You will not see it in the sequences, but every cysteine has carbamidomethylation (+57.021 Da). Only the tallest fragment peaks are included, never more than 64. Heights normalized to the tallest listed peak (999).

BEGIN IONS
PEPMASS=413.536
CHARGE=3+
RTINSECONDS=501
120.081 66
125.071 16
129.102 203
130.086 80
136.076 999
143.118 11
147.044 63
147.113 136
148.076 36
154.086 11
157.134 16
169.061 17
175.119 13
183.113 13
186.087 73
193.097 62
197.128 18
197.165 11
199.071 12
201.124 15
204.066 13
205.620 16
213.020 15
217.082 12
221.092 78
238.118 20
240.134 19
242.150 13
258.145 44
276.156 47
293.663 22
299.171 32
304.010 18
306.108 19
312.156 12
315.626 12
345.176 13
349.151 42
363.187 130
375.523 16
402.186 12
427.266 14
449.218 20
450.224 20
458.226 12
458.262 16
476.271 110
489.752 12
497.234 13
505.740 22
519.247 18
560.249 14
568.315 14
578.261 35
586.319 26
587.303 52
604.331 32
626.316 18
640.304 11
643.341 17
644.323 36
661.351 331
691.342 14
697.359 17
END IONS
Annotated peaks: [(147.113, "y1"), (449.218, "y4"), (578.261, "y5"), (691.342, "y6"), (450.224, "y8²⁺"), (375.523, "y10³⁺"), (129.102, "y1-H2O"), (130.086, "y1-NH3"), (560.249, "y5-H2O"), (505.740, "y9-NH3²⁺")]
Assignment: NPQAHIEGNMK
Confidence: 0.99
Alternatives: none
Modified residues: none
Elemental formula: C51H83N17O17S
Monoisotopic mass: 1237.5874 Da
Intensity explained: 17%
Protein: GDP-mannose 4,6 dehydratase (GMDS, O60547)
Protein positions: 71-81
Observed mass: 1237.586 Da
Order taken from the database: P2-Q3, A4-H5, G8-M10
Probably mixed in: YGQLSEK, 2+, precursor 412.71. Ions: b2 221.092, y2 276.156, b3 349.151, y3 363.187, y4 476.271, y5 604.331, y6 661.351

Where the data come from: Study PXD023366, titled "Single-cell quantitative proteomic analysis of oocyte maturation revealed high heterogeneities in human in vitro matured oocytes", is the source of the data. The biological source of the sample is Homo sapiens. Conditions of this sample: material: oocyte (single cell); time: germinal vesicle stage; treatment: none (immature). The digesting enzyme was trypsin. Mass spectrometer: Q Exactive HF. Fragmentation method: HCD.